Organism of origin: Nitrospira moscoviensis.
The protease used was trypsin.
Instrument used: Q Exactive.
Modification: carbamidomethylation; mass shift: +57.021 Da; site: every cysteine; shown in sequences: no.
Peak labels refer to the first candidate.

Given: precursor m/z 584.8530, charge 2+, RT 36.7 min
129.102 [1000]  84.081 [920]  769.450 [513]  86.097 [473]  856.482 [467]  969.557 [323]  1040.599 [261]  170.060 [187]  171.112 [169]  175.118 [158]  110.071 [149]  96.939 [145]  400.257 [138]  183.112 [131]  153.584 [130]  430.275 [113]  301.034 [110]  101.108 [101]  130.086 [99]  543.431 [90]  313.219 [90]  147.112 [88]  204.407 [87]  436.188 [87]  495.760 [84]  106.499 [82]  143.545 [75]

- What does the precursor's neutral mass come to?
  1167.691 Da, found by subtracting 1.00728 from the m/z and multiplying the difference by 2.

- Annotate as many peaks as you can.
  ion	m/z
y(1) +R	175.118
y(4) +AAI	430.275
y(7) +PLE	769.450
y(8) +S	856.482
y(9) +I	969.557
y(10) +A	1040.599
b(3) +KAI	313.219
b(4) +S	400.257
b(2)-17	183.112
a(1)	101.108
imm. K-17	84.081
imm. L/I	86.097

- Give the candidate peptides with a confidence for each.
  KAISPLEAAIR
Confidence: almost certain

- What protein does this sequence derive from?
  RNA polymerase sigma factor SigA (rpoD, A0A0K2G9K6), residues 518 to 528.

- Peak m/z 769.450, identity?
  What appears at m/z 769.450 is y(7), namely the last 7 residues (PLEAAIR), charge 1+.